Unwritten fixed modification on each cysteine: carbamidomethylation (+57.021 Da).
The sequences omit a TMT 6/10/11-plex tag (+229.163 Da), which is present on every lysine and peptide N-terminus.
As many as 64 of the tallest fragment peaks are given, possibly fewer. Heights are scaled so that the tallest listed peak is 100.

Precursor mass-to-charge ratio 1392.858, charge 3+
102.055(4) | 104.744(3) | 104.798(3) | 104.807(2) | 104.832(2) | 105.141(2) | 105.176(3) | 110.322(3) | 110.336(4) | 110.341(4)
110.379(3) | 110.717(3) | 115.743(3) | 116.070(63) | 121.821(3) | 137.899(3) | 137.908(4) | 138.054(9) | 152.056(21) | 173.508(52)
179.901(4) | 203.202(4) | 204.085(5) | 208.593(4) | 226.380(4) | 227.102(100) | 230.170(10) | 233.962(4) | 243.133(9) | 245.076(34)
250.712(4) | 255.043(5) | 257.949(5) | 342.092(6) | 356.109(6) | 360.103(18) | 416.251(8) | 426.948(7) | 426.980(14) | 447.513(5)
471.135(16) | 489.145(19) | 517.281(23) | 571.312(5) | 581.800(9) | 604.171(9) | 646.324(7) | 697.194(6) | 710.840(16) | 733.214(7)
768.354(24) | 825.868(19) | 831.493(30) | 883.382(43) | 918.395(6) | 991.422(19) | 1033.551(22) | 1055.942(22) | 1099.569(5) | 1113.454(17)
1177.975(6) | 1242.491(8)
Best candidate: KEDSDEEEDDDSEEDEEDDEDEDEDEDEIEP
Confidence: strong
Modified residues: only the fixed ones
Elemental formula: C157[13C]8H240N34[15N]2O90
Calculated mass: 4175.5519 Da
Cleavages seen: 14 of 30
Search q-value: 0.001
Marked peaks: {"imm(E)": 102.055, "y1": 116.070, "y2-H2O": 227.102, "tag ion": 230.170, "internal EI": 243.133, "internal ED": 245.076, "internal EDD-H2O": 342.092, "internal EDD": 360.103, "b3++": 416.251, "internal EEDD": 489.145, "b5++": 517.281, "b6++": 581.800, "b7++": 646.324, "b8++": 710.840, "b9++": 768.354, "b10++": 825.868, "b3": 831.493, "b11++": 883.382, "b12-NH3++": 918.395, "b13++": 991.422, "b5": 1033.551, "b14++": 1055.942, "b15++": 1113.454, "b16++": 1177.975, "b17++": 1242.491}

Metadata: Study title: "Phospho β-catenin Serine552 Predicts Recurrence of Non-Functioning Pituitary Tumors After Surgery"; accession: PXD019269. Source organism: Homo sapiens. Experimental condition: material: pituitary tumour tissue; clinical group: non-functioning pituitary tumour; extract: TiO2 phosphopeptide enrichment; tmt channels: non-invasive/non-recurrent (126), invasive (127, 129), recurrent (130); fraction: bRPLC fraction 3. The digesting enzyme was trypsin. Instrument: LTQ Orbitrap; fragmentation: HCD.